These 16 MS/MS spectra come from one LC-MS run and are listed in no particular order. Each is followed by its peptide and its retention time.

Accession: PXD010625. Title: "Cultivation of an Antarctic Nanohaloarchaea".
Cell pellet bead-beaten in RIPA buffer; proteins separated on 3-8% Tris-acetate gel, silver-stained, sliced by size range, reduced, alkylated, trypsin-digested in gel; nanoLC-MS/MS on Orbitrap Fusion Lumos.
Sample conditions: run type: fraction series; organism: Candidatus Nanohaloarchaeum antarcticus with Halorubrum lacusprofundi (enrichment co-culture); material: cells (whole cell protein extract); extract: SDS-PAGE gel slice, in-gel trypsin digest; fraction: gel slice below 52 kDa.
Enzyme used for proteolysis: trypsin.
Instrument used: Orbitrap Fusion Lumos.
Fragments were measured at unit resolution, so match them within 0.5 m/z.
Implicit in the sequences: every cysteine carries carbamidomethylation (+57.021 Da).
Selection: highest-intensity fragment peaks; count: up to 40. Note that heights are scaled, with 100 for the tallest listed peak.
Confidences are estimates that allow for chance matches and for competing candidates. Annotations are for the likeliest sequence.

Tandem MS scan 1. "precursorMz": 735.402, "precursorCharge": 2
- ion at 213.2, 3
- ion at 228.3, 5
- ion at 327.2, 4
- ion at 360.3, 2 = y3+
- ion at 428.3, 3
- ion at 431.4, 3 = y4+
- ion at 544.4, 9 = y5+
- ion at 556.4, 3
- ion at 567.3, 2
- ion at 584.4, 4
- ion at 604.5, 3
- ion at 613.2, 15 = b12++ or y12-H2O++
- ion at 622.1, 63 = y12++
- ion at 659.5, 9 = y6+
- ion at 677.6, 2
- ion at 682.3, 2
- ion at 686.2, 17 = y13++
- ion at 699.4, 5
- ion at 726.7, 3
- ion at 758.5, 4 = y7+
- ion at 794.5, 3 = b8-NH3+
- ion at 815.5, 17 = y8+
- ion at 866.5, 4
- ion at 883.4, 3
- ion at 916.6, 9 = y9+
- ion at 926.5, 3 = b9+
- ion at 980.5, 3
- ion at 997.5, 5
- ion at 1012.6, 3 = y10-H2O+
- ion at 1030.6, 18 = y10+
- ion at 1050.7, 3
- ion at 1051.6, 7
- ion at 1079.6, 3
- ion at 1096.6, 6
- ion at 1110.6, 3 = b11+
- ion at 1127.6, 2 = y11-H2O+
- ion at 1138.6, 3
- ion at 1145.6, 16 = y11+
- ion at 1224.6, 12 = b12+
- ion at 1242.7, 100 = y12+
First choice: VKPDNTGVDLANVK
Chance of being right: 99%
tR = 26.1 min

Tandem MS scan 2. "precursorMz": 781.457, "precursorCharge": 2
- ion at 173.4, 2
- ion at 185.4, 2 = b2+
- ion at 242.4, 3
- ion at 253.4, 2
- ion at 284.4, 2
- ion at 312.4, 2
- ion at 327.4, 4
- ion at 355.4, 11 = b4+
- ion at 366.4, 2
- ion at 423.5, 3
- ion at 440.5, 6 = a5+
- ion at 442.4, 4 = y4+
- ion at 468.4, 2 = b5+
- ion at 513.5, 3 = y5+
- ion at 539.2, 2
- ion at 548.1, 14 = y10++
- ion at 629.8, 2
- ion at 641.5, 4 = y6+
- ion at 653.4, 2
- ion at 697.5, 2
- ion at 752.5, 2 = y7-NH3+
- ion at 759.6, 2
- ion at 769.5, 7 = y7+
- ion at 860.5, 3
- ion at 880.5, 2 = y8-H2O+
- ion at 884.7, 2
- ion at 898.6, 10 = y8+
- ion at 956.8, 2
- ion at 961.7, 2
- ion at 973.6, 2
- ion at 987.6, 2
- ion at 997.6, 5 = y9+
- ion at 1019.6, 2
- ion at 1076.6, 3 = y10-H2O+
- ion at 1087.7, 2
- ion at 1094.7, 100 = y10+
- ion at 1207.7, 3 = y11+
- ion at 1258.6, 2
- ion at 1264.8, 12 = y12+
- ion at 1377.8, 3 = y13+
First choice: ALLGLPVEQQAPVAR
Chance of being right: 99%
tR = 34.9 min

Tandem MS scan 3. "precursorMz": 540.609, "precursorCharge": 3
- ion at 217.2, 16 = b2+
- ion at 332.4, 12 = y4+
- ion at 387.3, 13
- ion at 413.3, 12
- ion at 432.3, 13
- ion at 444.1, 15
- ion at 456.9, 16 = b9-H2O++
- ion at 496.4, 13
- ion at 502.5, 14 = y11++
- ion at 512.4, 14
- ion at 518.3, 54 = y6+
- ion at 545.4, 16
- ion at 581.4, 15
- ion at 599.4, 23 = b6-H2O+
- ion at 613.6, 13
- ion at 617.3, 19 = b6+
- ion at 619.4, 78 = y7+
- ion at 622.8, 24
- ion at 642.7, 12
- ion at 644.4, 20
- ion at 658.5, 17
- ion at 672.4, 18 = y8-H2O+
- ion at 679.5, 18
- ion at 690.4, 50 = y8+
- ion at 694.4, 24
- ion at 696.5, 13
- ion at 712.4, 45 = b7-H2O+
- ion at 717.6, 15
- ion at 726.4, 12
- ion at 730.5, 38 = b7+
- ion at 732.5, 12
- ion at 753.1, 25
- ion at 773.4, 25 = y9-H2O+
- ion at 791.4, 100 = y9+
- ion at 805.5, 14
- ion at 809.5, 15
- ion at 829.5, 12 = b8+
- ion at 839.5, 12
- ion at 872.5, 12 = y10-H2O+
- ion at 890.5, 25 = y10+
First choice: TDTPTTLVTATGEGAGK
Chance of being right: 99%
tR = 28.2 min

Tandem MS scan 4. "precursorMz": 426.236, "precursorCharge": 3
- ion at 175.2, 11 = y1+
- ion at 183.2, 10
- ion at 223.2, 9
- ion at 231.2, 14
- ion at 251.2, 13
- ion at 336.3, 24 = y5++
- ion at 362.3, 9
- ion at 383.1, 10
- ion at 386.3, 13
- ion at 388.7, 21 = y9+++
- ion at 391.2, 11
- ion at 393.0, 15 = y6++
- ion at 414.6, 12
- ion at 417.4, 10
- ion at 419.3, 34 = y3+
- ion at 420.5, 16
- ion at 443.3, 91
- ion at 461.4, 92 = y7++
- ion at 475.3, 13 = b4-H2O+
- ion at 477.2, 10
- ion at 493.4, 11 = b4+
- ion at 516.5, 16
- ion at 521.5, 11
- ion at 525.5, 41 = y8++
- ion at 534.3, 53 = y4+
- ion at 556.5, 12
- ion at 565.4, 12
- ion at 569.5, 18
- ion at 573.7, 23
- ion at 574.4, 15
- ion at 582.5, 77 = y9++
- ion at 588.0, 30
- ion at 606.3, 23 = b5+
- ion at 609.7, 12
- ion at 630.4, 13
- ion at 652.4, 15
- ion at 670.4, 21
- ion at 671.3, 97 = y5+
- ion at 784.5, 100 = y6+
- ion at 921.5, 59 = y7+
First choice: LNKHLHDLMR
Chance of being right: 99%
tR = 23.3 min

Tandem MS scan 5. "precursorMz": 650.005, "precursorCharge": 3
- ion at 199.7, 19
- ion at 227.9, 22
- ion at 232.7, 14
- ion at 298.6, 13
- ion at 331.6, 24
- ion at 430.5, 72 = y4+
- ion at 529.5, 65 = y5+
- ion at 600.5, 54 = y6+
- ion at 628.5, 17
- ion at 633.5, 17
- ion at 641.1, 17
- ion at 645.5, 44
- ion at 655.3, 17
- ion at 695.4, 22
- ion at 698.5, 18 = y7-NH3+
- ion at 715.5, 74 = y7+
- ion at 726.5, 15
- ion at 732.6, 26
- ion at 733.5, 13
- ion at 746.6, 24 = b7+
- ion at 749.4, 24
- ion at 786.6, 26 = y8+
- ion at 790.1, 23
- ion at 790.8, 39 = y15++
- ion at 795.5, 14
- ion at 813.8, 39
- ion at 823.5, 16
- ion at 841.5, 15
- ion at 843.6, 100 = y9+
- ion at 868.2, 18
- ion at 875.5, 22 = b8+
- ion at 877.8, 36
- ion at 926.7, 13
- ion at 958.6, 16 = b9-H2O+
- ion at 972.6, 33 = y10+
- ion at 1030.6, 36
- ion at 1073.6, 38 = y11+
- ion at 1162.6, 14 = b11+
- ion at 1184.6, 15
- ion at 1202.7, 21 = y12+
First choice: LLAAYDVETEGADAVVVGR
Chance of being right: 99%
tR = 34.4 min

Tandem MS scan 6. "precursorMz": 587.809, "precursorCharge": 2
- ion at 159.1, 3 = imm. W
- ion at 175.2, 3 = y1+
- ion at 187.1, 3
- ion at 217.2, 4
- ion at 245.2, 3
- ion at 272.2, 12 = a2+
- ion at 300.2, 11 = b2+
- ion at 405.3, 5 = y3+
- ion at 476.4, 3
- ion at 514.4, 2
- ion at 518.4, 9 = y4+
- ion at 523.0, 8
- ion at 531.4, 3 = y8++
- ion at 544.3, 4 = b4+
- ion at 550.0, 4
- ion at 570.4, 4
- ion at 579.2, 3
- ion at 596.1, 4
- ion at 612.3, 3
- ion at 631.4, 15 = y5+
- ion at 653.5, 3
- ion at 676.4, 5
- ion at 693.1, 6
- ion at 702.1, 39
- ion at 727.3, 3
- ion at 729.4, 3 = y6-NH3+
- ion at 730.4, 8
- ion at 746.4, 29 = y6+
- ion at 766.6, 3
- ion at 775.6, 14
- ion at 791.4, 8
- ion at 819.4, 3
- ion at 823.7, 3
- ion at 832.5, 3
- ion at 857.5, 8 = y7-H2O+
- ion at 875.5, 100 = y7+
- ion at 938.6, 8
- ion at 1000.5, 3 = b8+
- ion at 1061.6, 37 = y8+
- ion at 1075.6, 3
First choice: IWEDLLTER
Chance of being right: 99%
tR = 35.4 min

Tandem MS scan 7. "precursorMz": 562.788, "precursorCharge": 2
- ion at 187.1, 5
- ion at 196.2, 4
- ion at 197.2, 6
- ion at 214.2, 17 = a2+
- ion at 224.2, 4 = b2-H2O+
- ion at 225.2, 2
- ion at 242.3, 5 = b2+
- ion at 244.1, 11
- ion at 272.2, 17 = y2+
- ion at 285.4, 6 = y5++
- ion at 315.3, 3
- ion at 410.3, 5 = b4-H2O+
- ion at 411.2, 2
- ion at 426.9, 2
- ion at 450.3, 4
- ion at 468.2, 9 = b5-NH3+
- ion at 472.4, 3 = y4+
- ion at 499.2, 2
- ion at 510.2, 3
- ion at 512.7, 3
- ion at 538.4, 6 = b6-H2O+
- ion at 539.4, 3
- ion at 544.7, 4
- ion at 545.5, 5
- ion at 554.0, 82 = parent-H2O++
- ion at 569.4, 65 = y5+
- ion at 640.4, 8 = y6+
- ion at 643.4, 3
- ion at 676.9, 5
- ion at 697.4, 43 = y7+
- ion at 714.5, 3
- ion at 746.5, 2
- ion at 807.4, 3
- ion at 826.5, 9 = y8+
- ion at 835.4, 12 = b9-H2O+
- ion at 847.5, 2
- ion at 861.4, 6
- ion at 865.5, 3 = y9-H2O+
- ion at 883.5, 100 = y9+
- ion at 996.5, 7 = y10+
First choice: QIGEGAPAEPR
Chance of being right: 99%
tR = 23.2 min

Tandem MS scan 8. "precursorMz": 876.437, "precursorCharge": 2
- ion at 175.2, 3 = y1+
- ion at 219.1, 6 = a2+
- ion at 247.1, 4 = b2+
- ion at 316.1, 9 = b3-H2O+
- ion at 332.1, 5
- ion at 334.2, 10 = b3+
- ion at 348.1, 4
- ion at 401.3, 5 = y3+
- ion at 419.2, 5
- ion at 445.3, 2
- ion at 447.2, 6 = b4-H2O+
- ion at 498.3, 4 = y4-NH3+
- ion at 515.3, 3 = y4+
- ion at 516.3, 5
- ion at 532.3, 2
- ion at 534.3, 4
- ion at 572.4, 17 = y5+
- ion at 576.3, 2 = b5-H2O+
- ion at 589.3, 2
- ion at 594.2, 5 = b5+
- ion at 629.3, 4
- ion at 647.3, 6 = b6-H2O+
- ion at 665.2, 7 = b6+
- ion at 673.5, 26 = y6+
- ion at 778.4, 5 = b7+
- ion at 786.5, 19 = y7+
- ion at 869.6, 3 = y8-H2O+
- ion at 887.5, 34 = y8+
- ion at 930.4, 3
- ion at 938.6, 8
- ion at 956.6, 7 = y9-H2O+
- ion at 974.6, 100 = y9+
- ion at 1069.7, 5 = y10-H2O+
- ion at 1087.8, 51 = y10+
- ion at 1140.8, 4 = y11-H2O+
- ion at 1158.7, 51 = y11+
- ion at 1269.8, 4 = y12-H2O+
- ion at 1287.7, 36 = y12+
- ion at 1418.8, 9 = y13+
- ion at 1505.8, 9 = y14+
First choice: DMSMEALSTLTGNLLR
Chance of being right: 99%
tR = 44.2 min

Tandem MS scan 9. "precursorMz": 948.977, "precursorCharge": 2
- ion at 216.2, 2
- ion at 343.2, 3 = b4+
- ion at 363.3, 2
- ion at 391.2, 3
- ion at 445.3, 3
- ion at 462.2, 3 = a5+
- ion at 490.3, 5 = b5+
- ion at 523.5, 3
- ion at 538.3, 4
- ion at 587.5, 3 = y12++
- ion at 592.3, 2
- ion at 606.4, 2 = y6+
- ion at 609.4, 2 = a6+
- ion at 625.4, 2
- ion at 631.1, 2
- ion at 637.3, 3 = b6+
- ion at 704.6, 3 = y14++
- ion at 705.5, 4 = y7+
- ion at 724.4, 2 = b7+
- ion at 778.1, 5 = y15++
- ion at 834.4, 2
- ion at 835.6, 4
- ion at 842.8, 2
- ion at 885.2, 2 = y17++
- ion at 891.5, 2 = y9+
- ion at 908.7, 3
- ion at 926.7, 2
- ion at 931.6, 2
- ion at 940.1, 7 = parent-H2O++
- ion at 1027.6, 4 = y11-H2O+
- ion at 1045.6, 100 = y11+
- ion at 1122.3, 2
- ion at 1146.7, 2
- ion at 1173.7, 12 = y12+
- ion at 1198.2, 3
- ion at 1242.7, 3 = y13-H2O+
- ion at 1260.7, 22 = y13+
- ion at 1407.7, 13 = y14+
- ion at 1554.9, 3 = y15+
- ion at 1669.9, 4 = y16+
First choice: GAVDFFSKPGGEVSTGVSR
Chance of being right: 99%
tR = 31.0 min

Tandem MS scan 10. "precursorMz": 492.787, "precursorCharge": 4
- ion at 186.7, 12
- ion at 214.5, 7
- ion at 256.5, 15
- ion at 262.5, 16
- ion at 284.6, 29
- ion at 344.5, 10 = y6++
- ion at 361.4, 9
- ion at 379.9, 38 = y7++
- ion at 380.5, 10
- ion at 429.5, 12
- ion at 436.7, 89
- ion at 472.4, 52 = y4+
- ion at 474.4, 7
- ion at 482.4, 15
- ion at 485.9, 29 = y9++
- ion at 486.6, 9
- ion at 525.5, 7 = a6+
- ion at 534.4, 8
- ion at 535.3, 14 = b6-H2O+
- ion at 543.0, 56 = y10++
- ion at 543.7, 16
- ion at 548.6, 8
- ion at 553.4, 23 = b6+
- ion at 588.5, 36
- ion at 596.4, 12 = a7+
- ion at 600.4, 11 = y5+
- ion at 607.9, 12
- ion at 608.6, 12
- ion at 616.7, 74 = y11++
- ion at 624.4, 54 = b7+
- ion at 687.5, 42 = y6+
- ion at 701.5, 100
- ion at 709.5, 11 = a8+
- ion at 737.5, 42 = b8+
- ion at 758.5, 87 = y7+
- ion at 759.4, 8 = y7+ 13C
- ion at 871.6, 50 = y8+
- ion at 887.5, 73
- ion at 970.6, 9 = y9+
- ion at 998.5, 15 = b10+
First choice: APLVGDALFNVIASKPSIR
Chance of being right: 99%
tR = 38.7 min

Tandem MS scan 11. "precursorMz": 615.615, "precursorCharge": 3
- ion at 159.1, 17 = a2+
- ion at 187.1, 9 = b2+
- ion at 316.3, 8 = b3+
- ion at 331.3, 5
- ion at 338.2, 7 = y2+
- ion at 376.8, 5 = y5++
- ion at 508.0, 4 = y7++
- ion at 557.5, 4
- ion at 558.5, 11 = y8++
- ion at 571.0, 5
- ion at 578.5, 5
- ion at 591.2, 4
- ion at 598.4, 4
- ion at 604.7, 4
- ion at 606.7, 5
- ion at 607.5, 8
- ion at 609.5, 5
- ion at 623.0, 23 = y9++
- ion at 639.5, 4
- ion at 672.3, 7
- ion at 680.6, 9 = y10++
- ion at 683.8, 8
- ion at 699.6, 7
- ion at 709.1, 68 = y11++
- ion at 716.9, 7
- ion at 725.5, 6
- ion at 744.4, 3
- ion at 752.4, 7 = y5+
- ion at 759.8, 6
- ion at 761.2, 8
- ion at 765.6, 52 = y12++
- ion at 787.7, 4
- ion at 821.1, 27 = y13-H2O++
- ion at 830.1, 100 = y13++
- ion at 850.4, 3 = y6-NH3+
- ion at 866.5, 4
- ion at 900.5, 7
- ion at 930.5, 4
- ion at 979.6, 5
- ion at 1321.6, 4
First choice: SVEIGDETFDEREYR
Chance of being right: 99%
tR = 29.1 min

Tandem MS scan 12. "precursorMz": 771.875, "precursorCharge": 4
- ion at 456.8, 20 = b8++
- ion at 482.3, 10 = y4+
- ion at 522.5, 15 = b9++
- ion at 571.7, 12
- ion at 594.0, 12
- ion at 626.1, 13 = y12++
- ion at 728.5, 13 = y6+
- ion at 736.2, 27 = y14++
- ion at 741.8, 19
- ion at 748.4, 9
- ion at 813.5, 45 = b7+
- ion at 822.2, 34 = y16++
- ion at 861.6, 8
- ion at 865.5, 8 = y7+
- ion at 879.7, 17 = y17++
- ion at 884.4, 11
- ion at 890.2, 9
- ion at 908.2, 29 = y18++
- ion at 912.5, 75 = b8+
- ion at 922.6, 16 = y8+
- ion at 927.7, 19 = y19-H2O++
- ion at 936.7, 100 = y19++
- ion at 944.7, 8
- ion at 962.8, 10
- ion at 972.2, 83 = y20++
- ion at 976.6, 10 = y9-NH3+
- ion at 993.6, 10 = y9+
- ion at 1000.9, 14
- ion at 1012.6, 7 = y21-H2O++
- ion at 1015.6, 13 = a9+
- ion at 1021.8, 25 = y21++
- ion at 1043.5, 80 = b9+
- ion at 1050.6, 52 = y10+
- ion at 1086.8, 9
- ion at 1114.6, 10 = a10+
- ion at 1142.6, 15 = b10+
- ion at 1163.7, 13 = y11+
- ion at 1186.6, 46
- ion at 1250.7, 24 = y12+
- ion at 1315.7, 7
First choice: MARPDIEVMVAGGDGDGYSIGAGHFVHAVR
Chance of being right: 99%
tR = 33.2 min

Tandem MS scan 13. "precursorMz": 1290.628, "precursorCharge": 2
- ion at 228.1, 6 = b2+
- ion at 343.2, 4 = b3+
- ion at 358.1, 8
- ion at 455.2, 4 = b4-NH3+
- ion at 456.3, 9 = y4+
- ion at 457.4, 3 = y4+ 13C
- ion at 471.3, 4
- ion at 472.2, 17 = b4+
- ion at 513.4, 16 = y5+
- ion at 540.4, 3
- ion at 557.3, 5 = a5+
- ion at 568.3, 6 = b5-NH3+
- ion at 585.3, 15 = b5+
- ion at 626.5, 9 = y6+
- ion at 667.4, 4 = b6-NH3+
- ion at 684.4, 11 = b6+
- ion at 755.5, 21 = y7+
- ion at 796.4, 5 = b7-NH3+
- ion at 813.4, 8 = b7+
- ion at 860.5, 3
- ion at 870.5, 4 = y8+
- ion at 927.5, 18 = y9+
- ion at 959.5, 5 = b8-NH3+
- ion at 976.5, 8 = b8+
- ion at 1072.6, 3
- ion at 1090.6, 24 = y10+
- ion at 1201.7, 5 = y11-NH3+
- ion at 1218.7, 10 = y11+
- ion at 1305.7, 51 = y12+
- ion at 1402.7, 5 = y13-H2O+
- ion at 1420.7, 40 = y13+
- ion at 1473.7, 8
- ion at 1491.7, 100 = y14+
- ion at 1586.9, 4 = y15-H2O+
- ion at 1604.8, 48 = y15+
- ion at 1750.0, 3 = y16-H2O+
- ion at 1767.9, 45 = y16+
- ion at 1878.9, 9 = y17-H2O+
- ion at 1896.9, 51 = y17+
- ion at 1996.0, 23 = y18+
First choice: NLDELVEYIADSQYGDELGPALR
Chance of being right: 99%
tR = 44.4 min

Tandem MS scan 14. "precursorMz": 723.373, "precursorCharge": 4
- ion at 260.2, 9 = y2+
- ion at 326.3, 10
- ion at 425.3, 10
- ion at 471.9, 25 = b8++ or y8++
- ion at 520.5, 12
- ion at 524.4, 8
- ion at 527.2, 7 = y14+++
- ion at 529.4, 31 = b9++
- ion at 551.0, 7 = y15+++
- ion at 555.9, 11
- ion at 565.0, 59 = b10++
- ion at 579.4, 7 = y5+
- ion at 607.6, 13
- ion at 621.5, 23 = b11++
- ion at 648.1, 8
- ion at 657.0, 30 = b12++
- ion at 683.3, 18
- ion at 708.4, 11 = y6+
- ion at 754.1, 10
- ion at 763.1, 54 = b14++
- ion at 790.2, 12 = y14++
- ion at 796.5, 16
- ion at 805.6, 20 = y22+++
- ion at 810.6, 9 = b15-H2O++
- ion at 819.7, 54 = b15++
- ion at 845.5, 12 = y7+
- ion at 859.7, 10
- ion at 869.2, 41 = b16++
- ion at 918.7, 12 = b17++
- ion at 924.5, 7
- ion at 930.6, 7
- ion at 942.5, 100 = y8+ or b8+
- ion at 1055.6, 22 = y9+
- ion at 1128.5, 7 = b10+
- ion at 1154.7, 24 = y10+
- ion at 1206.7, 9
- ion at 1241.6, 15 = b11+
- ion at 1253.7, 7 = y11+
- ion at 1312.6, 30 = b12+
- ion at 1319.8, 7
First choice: ETVFRGDHDAIAPDLVVIPHEGFDLK
Chance of being right: 99%
tR = 35.3 min

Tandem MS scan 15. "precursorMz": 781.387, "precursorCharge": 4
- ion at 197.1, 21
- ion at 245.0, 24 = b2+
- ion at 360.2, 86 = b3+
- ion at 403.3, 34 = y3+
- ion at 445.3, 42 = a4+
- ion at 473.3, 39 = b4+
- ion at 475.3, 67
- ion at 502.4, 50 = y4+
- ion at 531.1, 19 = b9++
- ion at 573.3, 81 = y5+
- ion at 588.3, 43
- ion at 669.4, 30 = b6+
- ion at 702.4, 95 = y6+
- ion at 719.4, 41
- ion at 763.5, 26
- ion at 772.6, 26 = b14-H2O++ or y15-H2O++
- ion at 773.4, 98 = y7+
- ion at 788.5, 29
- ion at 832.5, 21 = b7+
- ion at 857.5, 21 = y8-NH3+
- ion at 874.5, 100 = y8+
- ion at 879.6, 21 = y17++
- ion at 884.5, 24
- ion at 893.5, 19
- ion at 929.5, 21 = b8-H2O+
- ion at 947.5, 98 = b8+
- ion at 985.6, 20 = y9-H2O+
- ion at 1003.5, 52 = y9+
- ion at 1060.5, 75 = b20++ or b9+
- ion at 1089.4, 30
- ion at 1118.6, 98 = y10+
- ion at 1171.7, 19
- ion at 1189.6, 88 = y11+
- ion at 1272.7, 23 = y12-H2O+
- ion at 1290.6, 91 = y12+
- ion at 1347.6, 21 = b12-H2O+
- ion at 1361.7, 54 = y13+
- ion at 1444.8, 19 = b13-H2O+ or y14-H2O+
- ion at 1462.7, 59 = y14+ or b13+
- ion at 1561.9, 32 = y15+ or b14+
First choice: MLDIPVYDIMSSPVVTATADETAEAVVER
Chance of being right: 99%
tR = 45.0 min

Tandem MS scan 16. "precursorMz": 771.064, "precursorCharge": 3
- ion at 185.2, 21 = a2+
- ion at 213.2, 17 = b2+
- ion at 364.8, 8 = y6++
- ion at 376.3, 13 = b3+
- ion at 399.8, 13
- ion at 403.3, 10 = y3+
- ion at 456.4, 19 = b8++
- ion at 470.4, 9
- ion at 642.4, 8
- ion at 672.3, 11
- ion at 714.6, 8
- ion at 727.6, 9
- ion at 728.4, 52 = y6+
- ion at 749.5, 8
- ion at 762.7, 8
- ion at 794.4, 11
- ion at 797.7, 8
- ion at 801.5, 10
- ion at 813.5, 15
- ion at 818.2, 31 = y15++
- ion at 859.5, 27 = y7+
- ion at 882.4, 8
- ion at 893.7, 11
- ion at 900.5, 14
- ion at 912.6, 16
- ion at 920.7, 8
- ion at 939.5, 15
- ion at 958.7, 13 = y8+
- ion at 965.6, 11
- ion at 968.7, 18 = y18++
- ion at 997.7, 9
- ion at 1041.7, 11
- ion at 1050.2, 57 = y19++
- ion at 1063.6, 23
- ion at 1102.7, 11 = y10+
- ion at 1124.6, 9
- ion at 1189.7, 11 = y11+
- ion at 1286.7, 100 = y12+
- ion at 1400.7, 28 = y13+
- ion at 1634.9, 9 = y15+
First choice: IVYLTSPHNPSGSVMPLDEVR
Chance of being right: 99%
tR = 33.4 min